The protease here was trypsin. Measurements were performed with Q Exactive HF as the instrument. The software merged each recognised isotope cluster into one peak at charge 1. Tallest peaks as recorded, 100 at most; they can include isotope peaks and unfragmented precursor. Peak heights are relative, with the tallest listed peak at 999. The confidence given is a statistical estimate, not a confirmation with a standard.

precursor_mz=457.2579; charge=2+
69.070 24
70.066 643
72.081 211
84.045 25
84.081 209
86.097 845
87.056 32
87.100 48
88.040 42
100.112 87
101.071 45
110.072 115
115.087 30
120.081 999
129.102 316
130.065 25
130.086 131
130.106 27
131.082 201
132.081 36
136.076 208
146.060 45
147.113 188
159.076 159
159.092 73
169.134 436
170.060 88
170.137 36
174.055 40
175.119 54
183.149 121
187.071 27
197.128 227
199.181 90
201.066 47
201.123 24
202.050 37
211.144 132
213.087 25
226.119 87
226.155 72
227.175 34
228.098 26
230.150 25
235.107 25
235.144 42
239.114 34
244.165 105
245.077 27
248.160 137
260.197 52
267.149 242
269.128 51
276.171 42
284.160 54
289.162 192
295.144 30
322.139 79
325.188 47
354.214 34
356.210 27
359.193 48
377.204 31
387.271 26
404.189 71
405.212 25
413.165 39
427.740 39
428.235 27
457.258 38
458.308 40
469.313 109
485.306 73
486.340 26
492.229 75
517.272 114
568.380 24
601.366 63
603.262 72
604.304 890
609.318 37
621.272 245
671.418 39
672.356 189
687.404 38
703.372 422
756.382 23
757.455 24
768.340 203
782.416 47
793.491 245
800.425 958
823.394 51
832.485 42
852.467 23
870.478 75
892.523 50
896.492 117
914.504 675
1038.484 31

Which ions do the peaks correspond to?
y1 = 175.12 | y3 = 289.16 | y4 = 404.19 | y5 = 517.27 | y6 = 604.30 | y7 = 703.37 | y8 = 800.43 | b2 = 211.14 | y8-H2O = 782.42 | a2 = 183.15 | precursor^2+ = 457.26 | internal PVS = 284.16 | immonium P = 70.07 | immonium V = 72.08 | immonium L/I = 86.10 | immonium D = 88.04 | immonium L/I isotope = 87.10

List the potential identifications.
IPVSLDGGR
Probability: 0.99

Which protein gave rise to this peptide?
Uncharacterized protein (NVIE_005330, A0A060HDC1), residues 225 to 233.